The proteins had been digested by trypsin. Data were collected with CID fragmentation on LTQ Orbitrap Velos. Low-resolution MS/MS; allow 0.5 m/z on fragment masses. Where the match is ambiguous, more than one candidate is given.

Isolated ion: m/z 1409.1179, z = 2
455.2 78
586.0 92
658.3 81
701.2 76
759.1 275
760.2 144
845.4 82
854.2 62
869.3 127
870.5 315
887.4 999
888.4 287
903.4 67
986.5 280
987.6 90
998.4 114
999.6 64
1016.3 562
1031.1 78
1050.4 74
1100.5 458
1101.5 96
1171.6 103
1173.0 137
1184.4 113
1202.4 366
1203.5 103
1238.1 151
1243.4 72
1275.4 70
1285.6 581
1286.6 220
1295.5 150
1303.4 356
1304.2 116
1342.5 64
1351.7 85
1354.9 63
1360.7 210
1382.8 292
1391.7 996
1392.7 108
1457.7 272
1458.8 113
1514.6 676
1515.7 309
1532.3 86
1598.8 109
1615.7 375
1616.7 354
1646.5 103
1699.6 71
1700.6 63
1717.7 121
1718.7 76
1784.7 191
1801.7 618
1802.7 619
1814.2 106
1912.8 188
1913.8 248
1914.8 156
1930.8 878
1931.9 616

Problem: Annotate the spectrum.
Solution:
- 887.4: y7 or b7
- 1930.8: y17
- 1514.6: y14
- 1802.7: y16 13C
- 1801.7: y16
- 1931.9: y17 13C
- 1285.6: y11
- 1016.3: b8
- 1100.5: y9
- 1615.7: y15
- 1202.4: b9
- 1303.4: b10
- 1616.7: y15 13C
- 1515.7: y14 13C
- 986.5: y8
- 1457.7: y13
- 1913.8: y17-NH3 or b17-NH3
- 1286.6: y11 13C
- 1360.7: b11
- 1784.7: y16-NH3
- 1912.8: y17-H2O or b17-H2O
- 1295.5: y22^2
- 1173.0: y20^2
- 869.3: b7-H2O or y7-H2O
- 1717.7: b15
- 1304.2: b10 13C
- 998.4: b8-H2O
- 1458.8: y13 13C
- 1184.4: b9-H2O
- 1203.5: b9 13C
- 1171.6: y10
- 1646.5: b14
- 1101.5: y9 13C
- 987.6: y8 13C
- 1351.7: y23^2
- 658.3: y5
- 455.2: b4-H2O
- 701.2: b6
- 1718.7: b15 13C
- 1699.6: b15-H2O
- 1275.4: a10
- 1342.5: b11-H2O

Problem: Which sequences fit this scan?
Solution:
- DLDEIDWEWTGGDNANVQTNYFSK | 99%